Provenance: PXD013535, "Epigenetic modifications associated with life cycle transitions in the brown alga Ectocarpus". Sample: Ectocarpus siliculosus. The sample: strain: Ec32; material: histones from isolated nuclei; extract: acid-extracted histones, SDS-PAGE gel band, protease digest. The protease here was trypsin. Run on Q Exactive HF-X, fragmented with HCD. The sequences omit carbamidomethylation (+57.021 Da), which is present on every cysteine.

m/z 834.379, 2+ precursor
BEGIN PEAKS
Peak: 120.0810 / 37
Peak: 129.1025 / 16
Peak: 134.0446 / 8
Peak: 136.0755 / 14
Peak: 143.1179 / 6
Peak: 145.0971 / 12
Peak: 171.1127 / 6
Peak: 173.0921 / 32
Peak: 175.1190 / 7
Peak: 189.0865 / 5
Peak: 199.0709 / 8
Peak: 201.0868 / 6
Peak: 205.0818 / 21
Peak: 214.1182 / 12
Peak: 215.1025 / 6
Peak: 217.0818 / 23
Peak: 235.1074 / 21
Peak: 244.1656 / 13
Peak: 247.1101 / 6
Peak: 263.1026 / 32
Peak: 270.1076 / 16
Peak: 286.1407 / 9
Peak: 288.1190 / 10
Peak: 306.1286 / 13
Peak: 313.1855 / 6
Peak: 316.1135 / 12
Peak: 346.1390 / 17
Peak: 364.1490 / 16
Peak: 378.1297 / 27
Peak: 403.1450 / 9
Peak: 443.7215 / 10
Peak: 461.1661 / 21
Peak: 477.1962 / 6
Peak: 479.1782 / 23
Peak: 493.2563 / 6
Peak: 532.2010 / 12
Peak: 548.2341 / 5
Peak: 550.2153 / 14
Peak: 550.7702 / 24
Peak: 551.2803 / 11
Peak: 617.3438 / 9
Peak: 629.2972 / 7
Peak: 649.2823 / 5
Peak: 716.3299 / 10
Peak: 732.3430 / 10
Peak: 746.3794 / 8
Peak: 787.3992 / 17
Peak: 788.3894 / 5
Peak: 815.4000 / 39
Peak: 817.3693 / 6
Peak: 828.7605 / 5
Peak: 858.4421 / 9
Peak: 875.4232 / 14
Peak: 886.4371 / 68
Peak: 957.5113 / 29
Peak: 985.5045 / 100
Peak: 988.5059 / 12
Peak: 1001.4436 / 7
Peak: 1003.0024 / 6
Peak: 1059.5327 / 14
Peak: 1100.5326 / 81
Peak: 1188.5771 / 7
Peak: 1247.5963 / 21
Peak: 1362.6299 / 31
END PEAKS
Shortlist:
* VNSGRDSVAVDFDTAD: 99%
Modifications: none
Calculated mass: 1666.7435 Da
Explained intensity: 77%
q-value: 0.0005
Species: Ectocarpus siliculosus
Neutral mass: 1666.743 Da
Cleavage: one end was not made by the enzyme
Residues whose order the peaks leave open: V1-N2, S3-D6
Ions assigned: 134.0446 (y1), 205.0818 (y2), 306.1286 (y3), 214.1182 (b2), 629.2972 (b6), 716.3299 (b7), 815.4000 (b8), 886.4371 (b9), 443.7215 (b9 2+), 985.5045 (b10), 493.2563 (b10 2+), 1100.5326 (b11), 550.7702 (b11 2+), 1247.5963 (b12), 1362.6299 (b13), 732.3430 (b14 2+), 288.1190 (y3-H2O), 403.1450 (y4-H2O), 550.2153 (y5-H2O), 787.3992 (a8), 858.4421 (a9), 957.5113 (a10), 143.1179 (VA-CO internal), 145.0971 (TA-CO internal), 171.1127 (VA internal), 173.0921 (TA internal), 189.0865 (DT-CO internal), 199.0709 (DT-H2O internal), 215.1025 (VD internal), 217.0818 (DT internal), 235.1074 (DF-CO internal), 263.1026 (DF internal), 286.1407 (AVD internal), 346.1390 (FDT-H2O internal), 364.1490 (FDT internal), 378.1297 (DFD internal), 477.1962 (VDFD internal), 479.1782 (DFDT internal), 120.0810 (imm. F)